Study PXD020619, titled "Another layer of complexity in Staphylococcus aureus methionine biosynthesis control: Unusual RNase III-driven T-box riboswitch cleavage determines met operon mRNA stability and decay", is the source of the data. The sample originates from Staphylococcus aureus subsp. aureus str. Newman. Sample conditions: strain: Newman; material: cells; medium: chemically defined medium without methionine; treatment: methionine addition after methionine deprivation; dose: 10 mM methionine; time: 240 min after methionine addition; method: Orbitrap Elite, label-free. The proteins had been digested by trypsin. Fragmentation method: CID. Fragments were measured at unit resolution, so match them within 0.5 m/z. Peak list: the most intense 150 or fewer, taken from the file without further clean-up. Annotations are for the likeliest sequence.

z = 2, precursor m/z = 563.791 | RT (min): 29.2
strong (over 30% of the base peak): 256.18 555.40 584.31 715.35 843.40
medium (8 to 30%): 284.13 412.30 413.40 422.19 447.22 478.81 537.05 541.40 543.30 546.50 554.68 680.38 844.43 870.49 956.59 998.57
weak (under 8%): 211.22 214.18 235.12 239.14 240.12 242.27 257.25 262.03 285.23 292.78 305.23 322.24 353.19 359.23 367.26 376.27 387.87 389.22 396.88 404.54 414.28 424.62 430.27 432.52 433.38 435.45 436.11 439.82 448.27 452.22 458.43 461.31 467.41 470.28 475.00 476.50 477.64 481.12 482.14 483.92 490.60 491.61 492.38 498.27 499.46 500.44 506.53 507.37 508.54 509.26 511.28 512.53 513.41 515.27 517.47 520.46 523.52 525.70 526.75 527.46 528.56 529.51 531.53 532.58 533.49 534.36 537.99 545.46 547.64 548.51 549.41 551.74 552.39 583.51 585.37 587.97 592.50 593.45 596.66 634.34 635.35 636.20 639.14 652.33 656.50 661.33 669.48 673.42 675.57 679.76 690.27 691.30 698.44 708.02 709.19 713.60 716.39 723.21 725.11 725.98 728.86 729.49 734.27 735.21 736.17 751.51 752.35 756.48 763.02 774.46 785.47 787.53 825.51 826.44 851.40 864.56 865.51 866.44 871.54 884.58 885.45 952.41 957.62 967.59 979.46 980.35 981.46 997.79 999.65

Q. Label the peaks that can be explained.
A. 376.27: y3, 447.22: y4, 584.31: y5, 715.35: y6, 843.40: y7, 422.19: y7^2, 956.59: y8, 478.81: y8^2, 284.13: b2, 412.30: b3, 543.30: b4, 680.38: b5, 751.51: b6, 865.51: b7, 952.41: b8, 413.40: y7-H2O^2, 256.18: a2, 554.68: p-H2O^2, 448.27: y4 iso1, 585.37: y5 iso1, 716.39: y6 iso1, 752.35: b6 iso1, 844.43: y7 iso1, 866.44: b7 iso1, 957.62: y8 iso1

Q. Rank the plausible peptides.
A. (+57.02)-LLQMHANSR
Probability correct: 0.85

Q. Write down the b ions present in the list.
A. b2, b3, b4, b5, b6, b7 and b8.